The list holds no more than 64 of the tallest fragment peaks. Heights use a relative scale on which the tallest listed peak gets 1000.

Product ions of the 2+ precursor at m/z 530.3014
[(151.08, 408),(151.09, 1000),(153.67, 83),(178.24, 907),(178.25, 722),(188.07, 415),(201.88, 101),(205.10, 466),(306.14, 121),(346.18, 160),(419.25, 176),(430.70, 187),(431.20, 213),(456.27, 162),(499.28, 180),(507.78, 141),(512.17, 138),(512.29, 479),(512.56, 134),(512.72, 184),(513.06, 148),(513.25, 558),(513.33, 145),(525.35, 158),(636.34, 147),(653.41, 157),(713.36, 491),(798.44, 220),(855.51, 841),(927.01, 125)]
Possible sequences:
  AARLIQTTW (confident, 99%)
Modified residues: none; Molecular formula: C48H78N14O13; Monoisotopic mass: 1058.5873 Da; Bonds covered: 4 of 8; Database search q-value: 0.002; Organism: Homo sapiens; Observed mass: 1058.588 Da
Ion assignments: {"y1": 205.10, "y2": 306.14, "b5": 525.35, "b6": 653.41, "b8": 855.51, "b8-H2O 2+": 419.25}

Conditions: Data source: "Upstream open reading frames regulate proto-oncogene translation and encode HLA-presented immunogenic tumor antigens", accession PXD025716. The origin of the sample is Homo sapiens. Recorded for this sample: material: CD34-enriched hematopoietic progenitor cells from mobilized blood; clinical group: benign (no hematological malignancy); extract: HLA class I peptides (W6/32 immunoaffinity); method: nano-LC-MS/MS, Orbitrap Fusion Lumos, CID, positive. Digestion protocol: none (no protease). Fragmented by CID.